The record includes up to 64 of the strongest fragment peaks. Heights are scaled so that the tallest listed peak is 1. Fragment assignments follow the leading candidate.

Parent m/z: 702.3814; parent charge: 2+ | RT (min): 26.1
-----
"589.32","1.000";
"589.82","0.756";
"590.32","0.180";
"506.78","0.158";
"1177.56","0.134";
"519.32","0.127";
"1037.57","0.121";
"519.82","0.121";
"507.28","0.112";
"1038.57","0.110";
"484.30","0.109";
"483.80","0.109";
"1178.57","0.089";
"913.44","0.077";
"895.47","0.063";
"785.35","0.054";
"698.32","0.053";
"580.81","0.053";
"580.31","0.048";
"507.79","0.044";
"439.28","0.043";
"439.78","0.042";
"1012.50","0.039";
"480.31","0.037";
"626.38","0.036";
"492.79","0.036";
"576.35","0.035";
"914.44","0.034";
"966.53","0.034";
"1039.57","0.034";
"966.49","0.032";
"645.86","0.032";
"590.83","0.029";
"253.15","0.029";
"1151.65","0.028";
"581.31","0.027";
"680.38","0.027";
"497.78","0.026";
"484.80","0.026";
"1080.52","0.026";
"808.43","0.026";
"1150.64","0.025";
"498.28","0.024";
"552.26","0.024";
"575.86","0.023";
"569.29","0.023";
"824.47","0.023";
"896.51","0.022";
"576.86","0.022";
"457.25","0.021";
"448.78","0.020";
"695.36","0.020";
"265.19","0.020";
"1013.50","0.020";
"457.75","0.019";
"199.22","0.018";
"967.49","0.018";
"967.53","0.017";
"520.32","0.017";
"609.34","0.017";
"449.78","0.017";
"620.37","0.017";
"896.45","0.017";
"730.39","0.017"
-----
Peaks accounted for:
mz,ion
265.19,y2
480.31,y4
609.34,y5
680.38,y6
808.43,y7
895.47,y8
966.53,y9
483.80,y9^2
1080.52,y10
1177.56,y11
589.32,y11^2
645.86,y12^2
199.22,a2
896.45,y8+i
967.49,y9+i
1178.57,y11+i
Interpretation: LIPNASQAESKVF [confident, 99%]
Chemical formula: C63H102N16O20; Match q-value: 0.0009; Neutral mass: 1402.748 Da; Residues the ladder does not order: S10-K11, V12-F13

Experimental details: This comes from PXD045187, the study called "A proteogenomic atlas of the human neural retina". The sample is from Homo sapiens. Proteogenomic atlas of the healthy human neural retina, combining long-read RNA sequencing, whole-genome sequencing and shotgun proteomics to find novel transcript and protein isoforms. Neural retina from three donors without visual impairment was digested with several proteases to maximise coverage and searched against a custom database of predicted novel open reading frames. Experimental condition: material: neural retina; clinical group: healthy (no visual impairment). Enzyme used for proteolysis: chymotrypsin. The measurements were made on timsTOF Pro 2. The fragment scans are low resolution (about ±0.5 m/z).